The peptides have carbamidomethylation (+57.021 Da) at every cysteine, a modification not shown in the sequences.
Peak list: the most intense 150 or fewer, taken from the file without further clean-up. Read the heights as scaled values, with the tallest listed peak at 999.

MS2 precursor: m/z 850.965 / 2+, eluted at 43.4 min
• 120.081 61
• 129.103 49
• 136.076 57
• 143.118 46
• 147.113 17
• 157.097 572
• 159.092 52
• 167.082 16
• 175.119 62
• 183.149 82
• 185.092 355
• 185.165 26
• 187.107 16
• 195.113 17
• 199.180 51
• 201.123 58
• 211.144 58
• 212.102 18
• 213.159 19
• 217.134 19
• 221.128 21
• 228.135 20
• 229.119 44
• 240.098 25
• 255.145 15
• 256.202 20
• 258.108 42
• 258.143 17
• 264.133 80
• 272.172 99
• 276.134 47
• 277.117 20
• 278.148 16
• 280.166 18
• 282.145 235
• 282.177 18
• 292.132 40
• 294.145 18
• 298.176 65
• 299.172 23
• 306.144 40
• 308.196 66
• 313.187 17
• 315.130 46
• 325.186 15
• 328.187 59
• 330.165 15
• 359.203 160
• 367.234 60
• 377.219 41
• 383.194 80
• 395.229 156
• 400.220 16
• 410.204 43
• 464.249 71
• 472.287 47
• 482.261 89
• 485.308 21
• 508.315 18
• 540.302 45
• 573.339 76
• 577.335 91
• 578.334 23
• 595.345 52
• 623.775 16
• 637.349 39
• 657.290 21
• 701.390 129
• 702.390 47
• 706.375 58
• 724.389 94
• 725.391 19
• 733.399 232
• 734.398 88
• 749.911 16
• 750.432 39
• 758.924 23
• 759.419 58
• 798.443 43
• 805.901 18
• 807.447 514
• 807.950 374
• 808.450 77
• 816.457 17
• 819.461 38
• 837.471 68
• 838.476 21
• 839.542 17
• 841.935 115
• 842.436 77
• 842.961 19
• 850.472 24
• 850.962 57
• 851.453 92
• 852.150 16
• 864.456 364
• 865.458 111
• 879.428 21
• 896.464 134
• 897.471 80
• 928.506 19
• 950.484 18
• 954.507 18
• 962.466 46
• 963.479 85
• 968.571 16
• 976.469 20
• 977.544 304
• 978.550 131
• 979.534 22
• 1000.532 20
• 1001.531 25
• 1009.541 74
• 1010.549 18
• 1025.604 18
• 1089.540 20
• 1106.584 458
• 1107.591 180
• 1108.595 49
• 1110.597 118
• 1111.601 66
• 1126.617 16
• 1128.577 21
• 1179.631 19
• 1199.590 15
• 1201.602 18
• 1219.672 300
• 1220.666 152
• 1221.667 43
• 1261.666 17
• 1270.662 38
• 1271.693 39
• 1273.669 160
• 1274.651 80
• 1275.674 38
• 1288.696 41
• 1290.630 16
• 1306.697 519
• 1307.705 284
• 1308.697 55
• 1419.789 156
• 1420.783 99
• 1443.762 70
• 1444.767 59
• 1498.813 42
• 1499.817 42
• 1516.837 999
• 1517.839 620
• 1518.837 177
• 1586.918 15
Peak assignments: 136.08 [imm. Y], 157.10 [a2], 167.08 [b2-H2O], 175.12 [y1], 183.15 [internal PL-CO], 185.09 [b2], 195.11 [internal PP], 201.12 [internal LS], 211.14 [internal PL], 255.15 [y2-NH3], 264.13 [b3-H2O], 272.17 [y2], 280.17 [internal PLS-H2O], 282.15 [b3], 292.13 [internal YQ], 298.18 [internal PLS], 308.20 [internal PPL], 330.17 [internal SLE], 359.20 [y3], 367.23 [a4], 377.22 [b4-H2O], 395.23 [b4], 464.25 [b5-H2O], 472.29 [y4], 482.26 [b5], 508.32 [internal PPLSL], 540.30 [internal PLSLE], 573.34 [y5], 577.34 [b6-H2O], 578.33 [b6-H2O iso1], 595.35 [b6], 701.39 [y6], 702.39 [y6 iso1], 706.38 [b7-H2O], 724.39 [b7], 725.39 [b7 iso1], 749.91 [y13-H2O²⁺], 758.92 [y13²⁺], 798.44 [y14-H2O²⁺], 807.45 [y14²⁺], 807.95 [y14²⁺ iso1], 808.45 [y14²⁺ iso2], 819.46 [b8-H2O], 837.47 [b8], 838.48 [b8 iso1], 850.96 [prec²⁺], 864.46 [y7], 865.46 [y7 iso1], 977.54 [y8], 978.55 [y8 iso1], 1000.53 [b9], 1001.53 [b9 iso1], 1106.58 [y9], 1107.59 [y9 iso1], 1108.60 [y9 iso2], 1219.67 [y10], 1220.67 [y10 iso1], 1221.67 [y10 iso2], 1288.70 [y11-H2O], 1306.70 [y11], 1307.71 [y11 iso1], 1308.70 [y11 iso2], 1419.79 [y12], 1420.78 [y12 iso1], 1498.81 [y13-H2O], 1499.82 [y13-NH3], 1516.84 [y13], 1517.84 [y13 iso1], 1518.84 [y13 iso2]
Suggested sequence: SPPLSLEIYQTLSPR
Confidence: 99%
Lower-ranked matches: nothing close
Chemical formula: C77H125N19O24; Matched intensity: 74%; Bonds covered: 14 of 14; Protein match: Stromal interaction molecule 2 (STIM2, Q9P246); Protein positions: 609-623; Taxon: Homo sapiens; Order not shown by the fragments: none
Apparently also in the isolation window: QEGIYTLYPFINSR, charge 2, m/z 850.93; its peaks: 258.11 [b2], 315.13 [b3], 733.40 [y6], 896.46 [y7], 1009.54 [y8], 1110.60 [y9], 1443.76 [y12]

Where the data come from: The sample comes from Homo sapiens. Sample conditions: run type: fraction series; strain: Hep3B; material: cells; health: hepatocellular carcinoma; method: Q Exactive, data-dependent LC-MS/MS; fraction: fraction 14. Fragmentation used: HCD.